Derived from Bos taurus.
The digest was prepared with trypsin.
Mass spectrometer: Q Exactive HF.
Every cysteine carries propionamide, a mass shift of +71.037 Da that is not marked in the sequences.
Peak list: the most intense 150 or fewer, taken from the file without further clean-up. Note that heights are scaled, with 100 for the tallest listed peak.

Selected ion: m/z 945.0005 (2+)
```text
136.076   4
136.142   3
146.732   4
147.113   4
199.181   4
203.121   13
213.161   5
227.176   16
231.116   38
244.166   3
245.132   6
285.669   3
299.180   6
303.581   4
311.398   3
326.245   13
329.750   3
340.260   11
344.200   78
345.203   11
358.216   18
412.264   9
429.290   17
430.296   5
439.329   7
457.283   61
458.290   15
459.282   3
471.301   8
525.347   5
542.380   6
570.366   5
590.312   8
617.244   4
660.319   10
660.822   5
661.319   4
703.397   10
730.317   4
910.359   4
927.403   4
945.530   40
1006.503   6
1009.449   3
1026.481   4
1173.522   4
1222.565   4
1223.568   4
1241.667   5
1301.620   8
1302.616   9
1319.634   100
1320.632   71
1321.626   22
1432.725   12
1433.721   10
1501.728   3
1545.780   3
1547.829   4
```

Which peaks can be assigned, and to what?
ion	m/z
y1	147.113
y5	590.312
y6	703.397
y9	1006.503
y11	1222.565
y12	1319.634
y12++	660.319
y13	1432.725
y14	1545.780
b2	231.116
b3	344.200
b4	457.283
b5	570.366
y12-H2O	1301.620
y12-NH3	1302.616
a2	203.121
a4	429.290
int(IL-CO)	199.181
int(VI)	213.161
int(IL)	227.176
int(VIL)	326.245
int(ILL)	340.260
int(VILL)	439.329
int(PSESTD)	617.244
b3 iso1	345.203
a4 iso1	430.296
b4 iso1	458.290
y12++ iso1	660.822
y12++ iso2	661.319
y11 iso1	1223.568
y12 iso1	1320.632
y12 iso2	1321.626
y13 iso1	1433.721

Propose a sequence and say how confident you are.
MVILLPSESTDLNTVEK
Probability correct: 99%
Other possibilities: none in contention

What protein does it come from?
Serpin B6 (SERPINB6, O02739), residues 231 to 247 (shared; other genes: 1).